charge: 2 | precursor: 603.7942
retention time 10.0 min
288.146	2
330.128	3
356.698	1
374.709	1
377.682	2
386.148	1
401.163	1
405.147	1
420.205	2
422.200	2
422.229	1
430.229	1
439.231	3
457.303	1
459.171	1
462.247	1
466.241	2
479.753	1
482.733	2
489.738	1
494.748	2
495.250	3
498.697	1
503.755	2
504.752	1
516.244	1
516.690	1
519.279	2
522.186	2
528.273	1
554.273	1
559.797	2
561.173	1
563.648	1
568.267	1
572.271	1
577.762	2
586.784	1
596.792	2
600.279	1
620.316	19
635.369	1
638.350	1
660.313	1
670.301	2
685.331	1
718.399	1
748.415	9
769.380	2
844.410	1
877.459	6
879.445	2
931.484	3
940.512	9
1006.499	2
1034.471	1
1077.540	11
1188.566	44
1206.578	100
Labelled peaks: y3 +NMR (420.205), y4 +V (519.279), y5 +T (620.316), y6 +K (748.415), y6^2 (374.709), y7 +E (877.459), y7^2 (439.231), y8 +E (1006.499), y8^2 (503.755), y9 +A (1077.540), b3 +EAE (330.128), b4 +E (459.171), y7-H2O^2 (430.229), y8-H2O^2 (494.748), b6-H2O (670.301), b7-H2O (769.380), parent (1206.578)
Proposed sequence: EAEEKTVNMR
Confidence: 99%
Not ruled out: none
Cleavages seen: 7 of 9
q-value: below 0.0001
Protein: Threonine--tRNA ligase (thrS, Q57D65)
Residues: 614-623
Measured neutral mass: 1205.574 Da

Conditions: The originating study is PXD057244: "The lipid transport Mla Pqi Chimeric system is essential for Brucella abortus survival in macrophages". Sample: Brucella abortus. Experimental condition: material: cell lysate; extract: Strep-tag affinity pull-down of MpcA (MagStrep XT beads). Enzyme: trypsin. Source instrument: timsTOF Pro.